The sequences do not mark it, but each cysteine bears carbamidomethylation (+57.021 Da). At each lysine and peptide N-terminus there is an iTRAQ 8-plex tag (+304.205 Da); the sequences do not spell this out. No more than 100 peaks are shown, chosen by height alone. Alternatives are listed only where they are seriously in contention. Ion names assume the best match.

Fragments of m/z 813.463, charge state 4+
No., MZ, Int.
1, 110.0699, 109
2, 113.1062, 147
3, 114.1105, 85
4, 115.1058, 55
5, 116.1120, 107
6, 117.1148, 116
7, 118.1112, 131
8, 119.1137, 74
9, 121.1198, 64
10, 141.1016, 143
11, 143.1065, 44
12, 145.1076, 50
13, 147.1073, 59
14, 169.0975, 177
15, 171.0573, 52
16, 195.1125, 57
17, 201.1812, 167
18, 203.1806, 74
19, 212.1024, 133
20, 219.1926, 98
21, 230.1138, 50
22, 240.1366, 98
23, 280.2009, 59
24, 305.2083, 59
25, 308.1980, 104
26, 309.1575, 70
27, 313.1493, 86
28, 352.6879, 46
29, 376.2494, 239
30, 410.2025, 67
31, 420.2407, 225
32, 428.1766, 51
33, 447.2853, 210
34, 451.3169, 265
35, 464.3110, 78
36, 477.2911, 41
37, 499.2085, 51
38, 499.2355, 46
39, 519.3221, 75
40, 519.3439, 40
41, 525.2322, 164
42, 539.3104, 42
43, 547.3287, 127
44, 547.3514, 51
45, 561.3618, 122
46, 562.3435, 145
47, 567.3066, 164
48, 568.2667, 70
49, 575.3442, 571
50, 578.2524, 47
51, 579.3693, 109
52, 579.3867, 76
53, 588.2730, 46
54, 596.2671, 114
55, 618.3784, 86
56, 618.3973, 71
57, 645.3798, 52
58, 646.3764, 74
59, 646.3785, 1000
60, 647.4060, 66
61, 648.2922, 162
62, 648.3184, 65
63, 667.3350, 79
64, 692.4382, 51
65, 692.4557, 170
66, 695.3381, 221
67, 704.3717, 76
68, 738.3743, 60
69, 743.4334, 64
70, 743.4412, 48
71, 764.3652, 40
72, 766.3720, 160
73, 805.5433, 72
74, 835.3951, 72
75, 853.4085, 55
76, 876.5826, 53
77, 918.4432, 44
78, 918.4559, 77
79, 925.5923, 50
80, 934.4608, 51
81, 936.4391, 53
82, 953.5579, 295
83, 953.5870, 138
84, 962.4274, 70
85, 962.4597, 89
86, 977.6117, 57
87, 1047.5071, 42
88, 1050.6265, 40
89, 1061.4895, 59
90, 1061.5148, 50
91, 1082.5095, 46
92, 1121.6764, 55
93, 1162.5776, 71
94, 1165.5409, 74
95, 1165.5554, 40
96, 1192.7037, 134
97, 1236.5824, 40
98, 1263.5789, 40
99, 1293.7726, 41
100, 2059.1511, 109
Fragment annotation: b_4 646.3785 | b_3 575.3442 | b_7 953.5579 | y_1 451.3169 | b_1 376.2494 | b_2 447.2853 | y_3 692.4557 | internal PPNTD 525.2322 | reporter 113.1062 | y_2-NH3 562.3435 | b_10 1192.7037 | reporter 118.1112 | y_2-H2O 561.3618 | reporter 117.1148 | internal PPNTDA 596.2671 | y_17 2059.1511 | y_2 579.3693 | reporter 116.1120 | internal PPL 308.1980 | internal PNT 313.1493 | reporter 114.1105 | reporter 119.1137 | y_4 805.5433 | internal PPN 309.1575 | internal PPNT 410.2025 | b_5 743.4334 | reporter 121.1198 | y_6 977.6117 | reporter 115.1058 | b_9 1121.6764 | y_5 876.5826 | internal PNTD 428.1766 | a_3 547.3514 | y_9 1293.7726 | b_8 1050.6265
Best candidate: AAQAPPLPAAPPNTDAVASTQTALLQK (99%)
PTMs: only the fixed ones
Precursor neutral mass: 3249.823 Da
Residues the ladder does not order: P6-L7, P11-A18, S19-Q21

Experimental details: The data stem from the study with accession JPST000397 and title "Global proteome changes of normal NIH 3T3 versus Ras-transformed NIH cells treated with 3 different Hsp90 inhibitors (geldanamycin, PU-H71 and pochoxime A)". Species: Mus musculus. Recorded for this sample: material: cultured fibroblast cells; time: 24 h treatment; medium: DMEM with 10% fetal bovine serum; mixed in run: normal NIH-3T3 and Ras-transformed NIH-3T3 cells treated with vehicle (DMSO), geldanamycin, PU-H71 or pochoxime A. Cleaved with trypsin. The instrument in this experiment was TripleTOF 5600.